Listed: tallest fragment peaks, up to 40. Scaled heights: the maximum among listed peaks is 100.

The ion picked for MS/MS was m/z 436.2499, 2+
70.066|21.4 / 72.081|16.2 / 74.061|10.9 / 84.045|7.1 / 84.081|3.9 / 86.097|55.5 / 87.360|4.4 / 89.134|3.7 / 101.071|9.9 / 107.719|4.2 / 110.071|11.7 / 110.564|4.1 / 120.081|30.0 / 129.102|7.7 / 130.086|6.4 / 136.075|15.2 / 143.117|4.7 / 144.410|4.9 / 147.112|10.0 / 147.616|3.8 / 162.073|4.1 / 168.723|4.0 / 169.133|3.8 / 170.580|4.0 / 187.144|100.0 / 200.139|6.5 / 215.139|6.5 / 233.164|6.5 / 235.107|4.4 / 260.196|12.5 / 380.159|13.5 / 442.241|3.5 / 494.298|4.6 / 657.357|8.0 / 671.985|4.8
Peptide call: TLYSFIK
Confidence: probable
Intensity explained: 65%; Protein match: Annexin (ANXA4, A0A671WMU2); Location: 312-318; Stretches of unproven order: T1-L2, S4-F5
Ion assignments: 147.112 y(1), 260.196 y(2), 494.298 y(4), 657.357 y(5), 215.139 b(2), 129.102 y(1)-H2O, 130.086 y(1)-NH3, 74.061 a(1), 187.144 a(2), 235.107 internal SF, 84.081 imm(K-NH3), 86.097 imm(L/I), 120.081 imm(F), 136.075 imm(Y)

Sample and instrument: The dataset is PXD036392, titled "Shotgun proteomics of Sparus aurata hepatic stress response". Taxon: Sparus aurata. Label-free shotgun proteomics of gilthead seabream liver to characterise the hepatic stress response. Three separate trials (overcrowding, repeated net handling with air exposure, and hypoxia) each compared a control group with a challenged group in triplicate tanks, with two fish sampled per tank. The sample: material: liver; trial: overcrowding; time: 54 days. Proteolysis was carried out with trypsin. The experiment used Q Exactive as its mass spectrometer.